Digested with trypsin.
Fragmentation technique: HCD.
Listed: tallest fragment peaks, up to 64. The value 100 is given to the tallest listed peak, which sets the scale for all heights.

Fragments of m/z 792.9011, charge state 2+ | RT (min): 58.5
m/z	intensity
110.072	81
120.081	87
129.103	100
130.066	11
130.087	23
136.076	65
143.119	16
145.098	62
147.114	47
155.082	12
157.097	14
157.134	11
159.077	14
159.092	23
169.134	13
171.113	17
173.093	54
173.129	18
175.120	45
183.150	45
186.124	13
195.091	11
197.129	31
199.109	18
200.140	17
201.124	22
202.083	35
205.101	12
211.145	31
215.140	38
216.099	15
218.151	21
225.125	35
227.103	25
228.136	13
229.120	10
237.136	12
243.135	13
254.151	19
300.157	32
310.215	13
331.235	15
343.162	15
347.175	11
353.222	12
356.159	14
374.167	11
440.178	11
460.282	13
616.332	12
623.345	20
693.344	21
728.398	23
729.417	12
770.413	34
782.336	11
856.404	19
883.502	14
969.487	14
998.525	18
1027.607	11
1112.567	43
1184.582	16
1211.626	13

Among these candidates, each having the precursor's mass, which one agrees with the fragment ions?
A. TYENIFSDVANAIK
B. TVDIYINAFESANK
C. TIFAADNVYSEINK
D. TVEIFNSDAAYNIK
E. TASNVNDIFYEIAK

Option E. b and y ions that find a matching peak: 2 for A, 2 for B, 2 for C, 2 for D and 12 for E.

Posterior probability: 99%
Peak labels:
147.114 → y1
218.151 → y2
331.235 → y3
460.282 → y4
623.345 → y5
770.413 → y6
883.502 → y7
998.525 → y8
1112.567 → y9
1211.626 → y10
173.093 → b2
374.167 → b4
129.103 → y1-H2O
130.087 → y1-NH3
200.140 → y2-H2O
201.124 → y2-NH3
155.082 → b2-H2O
356.159 → b4-H2O
145.098 → a2
343.162 → internal NDI
120.081 → imm F
136.076 → imm Y